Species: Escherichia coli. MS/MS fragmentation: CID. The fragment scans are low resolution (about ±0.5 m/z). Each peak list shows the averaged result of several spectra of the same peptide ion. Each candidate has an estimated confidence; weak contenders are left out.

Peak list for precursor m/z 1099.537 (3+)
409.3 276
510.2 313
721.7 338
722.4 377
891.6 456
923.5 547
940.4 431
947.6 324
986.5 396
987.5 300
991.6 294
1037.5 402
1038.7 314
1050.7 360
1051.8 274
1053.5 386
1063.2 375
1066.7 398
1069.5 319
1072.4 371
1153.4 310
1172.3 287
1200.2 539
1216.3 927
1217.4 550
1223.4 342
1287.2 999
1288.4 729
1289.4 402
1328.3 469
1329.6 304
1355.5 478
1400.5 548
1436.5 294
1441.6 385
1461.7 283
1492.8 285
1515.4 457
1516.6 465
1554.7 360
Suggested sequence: SLIAGHM[Oxidation]TEIMQLLNLDLADDSLM[Oxidation]ETPHR
Confidence in the match: uncertain, 50%
Other candidates: SLIAGHMTEIM[Oxidation]QLLNLDLADDSLM[Oxidation]ETPHR (uncertain, 45%)
Too few site-determining ions to place the modification firmly.
Organism: Escherichia coli
Explained peaks, taking the likeliest candidate:
409.3 276 y3+
510.2 313 y4+
721.7 338 none
722.4 377 none
891.6 456 b16++
923.5 547 none
940.4 431 none
947.6 324 none
986.5 396 y8+
987.5 300 y8+ isotope
991.6 294 none
1037.5 402 none
1038.7 314 none
1050.7 360 none
1051.8 274 none
1053.5 386 none
1063.2 375 none
1066.7 398 none
1069.5 319 b10+
1072.4 371 none
1153.4 310 none
1172.3 287 a11+
1200.2 539 b11+
1216.3 927 y10+
1217.4 550 y10+ isotope
1223.4 342 none
1287.2 999 y11+
1288.4 729 none
1289.4 402 none
1328.3 469 b12+
1329.6 304 b24++
1355.5 478 none
1400.5 548 y12+
1436.5 294 b26-NH3++
1441.6 385 b13+
1461.7 283 none
1492.8 285 b27++
1515.4 457 y13+
1516.6 465 y13+ isotope
1554.7 360 b14+